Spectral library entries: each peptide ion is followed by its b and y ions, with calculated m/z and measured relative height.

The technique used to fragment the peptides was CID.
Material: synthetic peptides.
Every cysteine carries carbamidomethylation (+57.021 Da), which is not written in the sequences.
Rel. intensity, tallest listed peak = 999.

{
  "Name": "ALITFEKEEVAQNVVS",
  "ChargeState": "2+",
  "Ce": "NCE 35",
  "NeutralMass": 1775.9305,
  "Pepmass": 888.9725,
  "mz_array": [298.213, 304.187, 399.260, 418.230, 531.279, 546.288, 546.329, 580.814, 616.312, 616.332, 617.325, 675.371, 680.361, 716.394, 737.383, 740.370, 786.917, 796.912, 803.466, 836.451, 845.436, 853.454, 932.509, 974.479, 1061.551, 1102.574, 1160.620, 1231.616, 1231.657, 1359.715, 1378.685, 1473.758, 1479.733, 1572.827, 1592.817],
  "intensity_array": [4, 3, 11, 43, 2, 63, 63, 7, 12, 12, 136, 34, 39, 58, 244, 17, 999, 6, 22, 515, 23, 7, 35, 17, 147, 28, 518, 184, 184, 218, 14, 24, 11, 18, 1],
  "ion": ["b3", "y3", "b4", "y4", "b9(2+)", "y5", "b5", "b10(2+)", "y11(2+)", "b11(2+)", "y6", "b6", "b12(2+)", "y7", "b13(2+)", "y13(2+)", "b14(2+)", "y14(2+)", "b7", "b15(2+)", "y8", "y15(2+)", "b8", "y9", "b9", "y10", "b10", "y11", "b11", "b12", "y12", "b13", "y13", "b14", "y14"]
}

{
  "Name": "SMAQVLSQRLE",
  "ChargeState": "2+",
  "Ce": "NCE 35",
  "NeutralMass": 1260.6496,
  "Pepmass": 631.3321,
  "mz_array": [219.080, 261.145, 290.117, 373.214, 417.246, 418.175, 501.263, 517.244, 522.296, 545.304, 557.805, 630.328, 717.360, 745.420, 844.489, 845.419, 972.547, 1001.520, 1043.584, 1114.604],
  "intensity_array": [92, 165, 58, 60, 424, 179, 755, 418, 250, 385, 622, 3, 151, 999, 404, 288, 108, 490, 128, 91],
  "ion": ["b2", "y2", "b3", "y6(2+)", "y3", "b4", "b9(2+)", "b5", "y9(2+)", "y4", "b10(2+)", "b6", "b7", "y6", "y7", "b8", "y8", "b9", "y9", "b10"]
}

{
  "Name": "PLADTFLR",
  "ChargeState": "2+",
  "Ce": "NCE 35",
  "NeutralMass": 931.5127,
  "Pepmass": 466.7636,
  "mz_array": [175.119, 211.144, 282.181, 288.203, 326.177, 397.208, 418.237, 435.271, 498.256, 536.319, 645.324, 651.346, 722.383, 758.408, 835.467],
  "intensity_array": [13, 211, 55, 11, 1, 97, 448, 33, 11, 147, 5, 153, 999, 17, 164],
  "ion": ["y1", "b2", "b3", "y2", "y5(2+)", "b4", "y7(2+)", "y3", "b5", "y4", "b6", "y5", "y6", "b7", "y7"]
}

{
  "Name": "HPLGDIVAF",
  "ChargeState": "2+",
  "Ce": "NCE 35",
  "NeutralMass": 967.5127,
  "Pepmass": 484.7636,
  "mz_array": [166.086, 203.116, 235.119, 237.123, 317.171, 336.192, 348.203, 366.706, 402.224, 405.224, 449.276, 520.251, 564.303, 621.324, 633.336, 732.404, 734.408, 803.441, 831.461],
  "intensity_array": [428, 1, 12, 390, 82, 52, 2, 150, 706, 4, 11, 8, 2, 3, 95, 751, 14, 999, 1],
  "ion": ["y1", "b4(2+)", "b2", "y2", "b6(2+)", "y3", "b3", "b7(2+)", "b8(2+)", "b4", "y4", "b5", "y5", "y6", "b6", "b7", "y7", "b8", "y8"]
}

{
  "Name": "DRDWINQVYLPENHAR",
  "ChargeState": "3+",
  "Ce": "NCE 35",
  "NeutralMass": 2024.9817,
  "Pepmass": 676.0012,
  "mz_array": [246.156, 249.133, 272.135, 287.124, 362.180, 383.215, 387.162, 400.688, 418.722, 464.717, 497.258, 500.254, 514.251, 549.788, 573.242, 595.783, 613.817, 626.300, 652.325, 670.839, 686.326, 723.353, 727.381, 765.373, 800.369, 820.421, 822.394, 836.437, 890.924, 926.442, 928.427, 999.501, 1027.496, 1098.569, 1190.559, 1303.643, 1529.738, 1643.781],
  "intensity_array": [13, 19, 14, 1, 286, 25, 22, 28, 102, 154, 59, 164, 190, 55, 82, 247, 13, 56, 127, 13, 66, 999, 10, 7, 36, 23, 9, 210, 47, 45, 144, 404, 218, 43, 138, 78, 2, 1],
  "ion": ["y2", "y4(2+)", "b2", "b4(2+)", "y6(2+)", "y3", "b3", "b6(2+)", "y7(2+)", "b7(2+)", "y4", "y8(2+)", "b8(2+)", "y9(2+)", "b4", "b9(2+)", "y10(2+)", "y5", "b10(2+)", "y11(2+)", "b5", "y6", "y12(2+)", "b12(2+)", "b6", "y13(2+)", "b13(2+)", "y7", "b14(2+)", "b15(2+)", "b7", "y8", "b8", "y9", "b9", "b10", "b12", "b13"]
}

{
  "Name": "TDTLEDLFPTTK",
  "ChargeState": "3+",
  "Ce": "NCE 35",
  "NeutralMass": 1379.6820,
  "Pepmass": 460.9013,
  "mz_array": [147.113, 175.108, 217.082, 223.634, 248.160, 297.168, 318.130, 349.208, 353.710, 411.224, 431.214, 446.261, 475.745, 532.287, 560.256, 582.811, 593.329, 640.324, 675.283, 706.413, 788.367, 821.440, 935.436, 950.483, 1032.488],
  "intensity_array": [67, 144, 82, 173, 19, 189, 26, 50, 79, 101, 182, 915, 30, 131, 87, 72, 424, 999, 460, 38, 680, 44, 129, 4, 2],
  "ion": ["y1", "y3(2+)", "b2", "y4(2+)", "y2", "y5(2+)", "b3", "y3", "y6(2+)", "y7(2+)", "b4", "y4", "y8(2+)", "y9(2+)", "b5", "y10(2+)", "y5", "y11(2+)", "b6", "y6", "b7", "y7", "b8", "y8", "b9"]
}

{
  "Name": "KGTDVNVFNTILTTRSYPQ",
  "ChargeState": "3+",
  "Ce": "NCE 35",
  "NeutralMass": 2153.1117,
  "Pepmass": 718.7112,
  "mz_array": [244.129, 251.137, 287.171, 308.158, 357.693, 402.198, 407.193, 426.714, 431.227, 483.256, 488.248, 494.225, 501.267, 538.772, 539.798, 590.322, 595.314, 615.310, 647.344, 650.326, 651.856, 702.380, 751.373, 752.904, 770.412, 827.433, 830.954, 852.421, 861.446, 874.471, 876.968, 934.481, 956.002, 965.505, 975.489, 1004.529, 1076.537, 1078.589, 1179.637, 1189.621, 1293.680, 1302.705],
  "intensity_array": [79, 1, 1, 1, 1, 1, 21, 1, 1, 7, 1, 4, 1, 19, 3, 1, 26, 1, 1, 10, 19, 16, 11, 5, 1, 1, 34, 23, 2, 105, 6, 1, 999, 38, 3, 14, 7, 3, 1, 5, 1, 1],
  "ion": ["y2", "b5(2+)", "b3", "b6(2+)", "b7(2+)", "b4", "y3", "y7(2+)", "b8(2+)", "y8(2+)", "b9(2+)", "y4", "b5", "b10(2+)", "y9(2+)", "y10(2+)", "b11(2+)", "b6", "y11(2+)", "y5", "b12(2+)", "b13(2+)", "y6", "b14(2+)", "y13(2+)", "y14(2+)", "b15(2+)", "y7", "b8", "b16(2+)", "y15(2+)", "y16(2+)", "b17(2+)", "y8", "b9", "b18(2+)", "b10", "y9", "y10", "b11", "y11", "b12"]
}

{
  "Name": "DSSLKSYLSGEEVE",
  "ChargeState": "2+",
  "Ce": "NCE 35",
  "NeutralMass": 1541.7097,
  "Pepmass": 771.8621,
  "mz_array": [247.129, 290.098, 376.171, 391.190, 403.182, 491.248, 505.214, 519.759, 531.277, 562.235, 570.775, 584.280, 618.309, 648.801, 649.268, 670.833, 698.336, 714.349, 781.373, 894.457, 925.415, 981.489, 1012.447, 1038.510, 1140.542, 1167.553, 1253.626, 1296.595, 1340.658, 1395.664],
  "intensity_array": [52, 6, 37, 12, 80, 11, 21, 17, 63, 65, 22, 81, 50, 316, 620, 53, 999, 389, 67, 470, 65, 138, 82, 43, 54, 136, 12, 226, 4, 40],
  "ion": ["y2", "b3", "y3", "b7(2+)", "b4", "b9(2+)", "y4", "b10(2+)", "b5", "y5", "y10(2+)", "b11(2+)", "b6", "b12(2+)", "y6", "y12(2+)", "b13(2+)", "y13(2+)", "b7", "b8", "y8", "b9", "y9", "b10", "y10", "b11", "y11", "b12", "y12", "b13"]
}

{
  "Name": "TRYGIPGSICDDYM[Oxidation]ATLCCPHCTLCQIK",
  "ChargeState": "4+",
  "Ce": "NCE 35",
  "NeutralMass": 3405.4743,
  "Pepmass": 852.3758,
  "mz_array": [258.156, 260.197, 274.647, 296.166, 331.189, 353.841, 373.203, 386.192, 388.255, 421.219, 439.535, 473.261, 478.241, 530.257, 530.573, 548.286, 553.277, 564.256, 591.325, 610.790, 636.947, 658.799, 668.304, 688.378, 691.301, 729.643, 738.814, 745.399, 749.835, 762.418, 795.356, 821.329, 823.353, 832.431, 845.880, 881.399, 909.395, 922.448, 945.515, 953.739, 954.917, 965.937, 1007.083, 1036.448, 1045.953, 1049.769, 1050.449, 1059.507, 1087.464, 1102.483, 1105.546, 1125.968, 1151.475, 1156.560, 1174.494, 1220.573, 1288.032, 1316.591, 1323.039, 1331.548, 1335.600, 1373.563, 1408.586, 1430.105, 1476.621, 1493.638, 1498.663, 1575.170, 1589.706, 1645.698],
  "intensity_array": [18, 7, 8, 13, 7, 9, 23, 10, 25, 22, 32, 73, 46, 74, 74, 67, 95, 62, 999, 53, 92, 96, 91, 67, 272, 104, 461, 215, 460, 134, 422, 581, 566, 412, 79, 814, 157, 115, 274, 27, 747, 61, 88, 161, 82, 147, 154, 89, 74, 67, 109, 121, 371, 202, 58, 48, 24, 20, 5, 25, 52, 12, 17, 12, 18, 7, 23, 9, 9, 2],
  "ion": ["b2", "y2", "y4(2+)", "b5(2+)", "y5(2+)", "y8(3+)", "b7(2+)", "y9(3+)", "y3", "b3", "y10(3+)", "b9(2+)", "b4", "y8(2+)", "y12(3+)", "y4", "b10(2+)", "y13(3+)", "b5", "b11(2+)", "y15(3+)", "y10(2+)", "b12(2+)", "b6", "y16(3+)", "y17(3+)", "y11(2+)", "b7", "b13(2+)", "y6", "y12(2+)", "y19(3+)", "b14(2+)", "b8", "y13(2+)", "y14(2+)", "b16(2+)", "y7", "b9", "b24(3+)", "y15(2+)", "b17(2+)", "b25(3+)", "y16(2+)", "b18(2+)", "b26(3+)", "y26(3+)", "y8", "b27(3+)", "y27(3+)", "b10", "b19(2+)", "y18(2+)", "y9", "b20(2+)", "b11", "y20(2+)", "y10", "b22(2+)", "y21(2+)", "b12", "b23(2+)", "y23(2+)", "b24(2+)", "y11", "y25(2+)", "b13", "y26(2+)", "y12", "b14"]
}